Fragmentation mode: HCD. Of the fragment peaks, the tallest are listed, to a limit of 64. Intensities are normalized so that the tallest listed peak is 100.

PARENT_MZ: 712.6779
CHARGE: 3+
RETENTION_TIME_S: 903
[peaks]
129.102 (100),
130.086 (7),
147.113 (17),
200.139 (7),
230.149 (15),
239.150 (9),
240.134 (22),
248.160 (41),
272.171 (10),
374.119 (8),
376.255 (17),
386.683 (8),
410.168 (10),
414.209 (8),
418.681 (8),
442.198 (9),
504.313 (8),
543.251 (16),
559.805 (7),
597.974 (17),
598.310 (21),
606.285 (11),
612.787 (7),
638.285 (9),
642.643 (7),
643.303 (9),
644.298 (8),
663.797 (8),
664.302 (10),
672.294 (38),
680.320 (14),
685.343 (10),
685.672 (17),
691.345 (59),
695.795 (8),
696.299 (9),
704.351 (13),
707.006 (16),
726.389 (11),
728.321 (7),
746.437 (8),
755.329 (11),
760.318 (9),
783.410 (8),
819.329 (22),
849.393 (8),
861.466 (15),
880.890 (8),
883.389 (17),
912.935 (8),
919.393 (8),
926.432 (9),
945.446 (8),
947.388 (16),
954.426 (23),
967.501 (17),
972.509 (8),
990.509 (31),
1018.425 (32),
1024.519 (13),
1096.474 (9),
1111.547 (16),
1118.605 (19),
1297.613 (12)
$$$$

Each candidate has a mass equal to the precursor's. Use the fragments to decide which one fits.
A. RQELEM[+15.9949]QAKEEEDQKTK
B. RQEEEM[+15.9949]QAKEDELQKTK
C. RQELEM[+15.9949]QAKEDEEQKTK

B: RQEEEM[+15.9949]QAKEDELQKTK. Matched b and y ions per candidate: 7 for A, 21 for B and 7 for C.

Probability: 99%
Ions assigned:
mz,ion
129.102,y1-H2O
691.345,parent-CH4SO+++
248.160,y2
672.294,b5
1018.425,b8
990.509,y8
954.426,b8-CH4SO
819.329,b6
1118.605,y9
147.113,y1
376.255,y3
883.389,b7-CH4SO
707.006,parent-NH3+++
543.251,b4
947.388,b7
861.466,y7
230.149,y2-H2O
755.329,b6-CH4SO
410.168,b6++
696.299,b11++ isotope
760.318,b12++
926.432,y15++
638.285,b10++
644.298,a5
919.393,a7
504.313,y4
374.119,int. EDE
414.209,b3
695.795,b11++
746.437,y6
880.890,b14++
130.086,y1-NH3
200.139,int. AK
559.805,y9++